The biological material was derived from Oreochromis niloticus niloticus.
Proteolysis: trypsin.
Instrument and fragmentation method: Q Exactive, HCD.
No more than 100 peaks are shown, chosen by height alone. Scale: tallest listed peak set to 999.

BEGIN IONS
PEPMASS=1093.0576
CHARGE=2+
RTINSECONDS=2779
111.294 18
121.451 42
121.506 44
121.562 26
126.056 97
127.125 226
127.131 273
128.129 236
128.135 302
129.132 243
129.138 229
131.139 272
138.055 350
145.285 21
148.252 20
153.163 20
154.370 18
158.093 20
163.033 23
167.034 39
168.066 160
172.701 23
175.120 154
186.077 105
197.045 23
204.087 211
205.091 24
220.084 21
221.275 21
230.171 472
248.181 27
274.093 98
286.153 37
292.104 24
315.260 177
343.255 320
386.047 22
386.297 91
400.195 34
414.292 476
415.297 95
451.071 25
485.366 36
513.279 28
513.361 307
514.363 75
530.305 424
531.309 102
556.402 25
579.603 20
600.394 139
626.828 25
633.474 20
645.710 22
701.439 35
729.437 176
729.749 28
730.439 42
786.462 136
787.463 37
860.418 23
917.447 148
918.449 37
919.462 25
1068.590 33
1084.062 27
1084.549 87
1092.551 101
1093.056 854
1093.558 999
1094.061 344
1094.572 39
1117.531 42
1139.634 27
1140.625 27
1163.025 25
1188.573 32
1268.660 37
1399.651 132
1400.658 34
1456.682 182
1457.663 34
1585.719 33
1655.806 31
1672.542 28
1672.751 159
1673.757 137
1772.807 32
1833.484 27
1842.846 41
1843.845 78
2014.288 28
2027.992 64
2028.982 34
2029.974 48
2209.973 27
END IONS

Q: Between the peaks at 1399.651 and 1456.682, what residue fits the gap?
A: That is a gap of 57.031, so it matches glycine (G) (residue mass 57.021).

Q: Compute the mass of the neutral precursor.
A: 2184.101 Da, where the mass equals 2 times (m/z − 1.00728).

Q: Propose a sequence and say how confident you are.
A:
1. (+229.16)-LAVSEGPGGAAEGSGADLNQR [0.99]

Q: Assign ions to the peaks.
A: 1093.558 (parent 2+ M+1), 1093.056 (parent 2+), 414.292 (b2), 230.171 (whole tag), 530.305 (y4), 1094.061 (parent 2+ M+2), 343.255 (b1), 513.361 (b3), 128.135 (tag reporter), 127.131 (tag reporter), 131.139 (tag reporter), 129.132 (tag reporter), 128.129 (tag reporter), 129.138 (tag reporter), 127.125 (tag reporter), 1456.682 (y16), 315.260 (a1), 729.437 (b5), 1672.751 (y18), 175.120 (y1), 917.447 (y9), 600.394 (b4), 1673.757 (y18 M+1), 786.462 (b6), 1399.651 (y15), 531.309 (y4 M+1), 415.297 (b2 M+1), 386.297 (a2), 1084.549 (parent-NH3 2+), 1843.845 (y20 M+1), 514.363 (b3 M+1), 1117.531 (y11), 730.439 (b5 M+1), 1842.846 (y20), 1094.572 (parent 2+ M+3), 787.463 (b6 M+1), 1268.660 (b12), 286.153 (y2-NH3), 918.449 (y9 M+1), 485.366 (a3), 701.439 (a5), 400.195 (y3-NH3), 1400.658 (y15 M+1), 1585.719 (y17), 1068.590 (b10), 1188.573 (y12), 1655.806 (b17), 513.279 (y4-NH3), 1139.634 (b11), 1084.062 (parent-H2O 2+), 860.418 (y8), 158.093 (y1-NH3)

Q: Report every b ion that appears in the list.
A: b1, b2, b3, b4, b5, b6, b10, b11, b12 and b17.

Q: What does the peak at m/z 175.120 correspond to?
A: m/z 175.120 is due to y1, that is, the last residue (R), charge 1+.

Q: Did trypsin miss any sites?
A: Count: 0.

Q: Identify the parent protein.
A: Glutaredoxin 3 (GLRX3, I3KYF2), residues 106 to 126.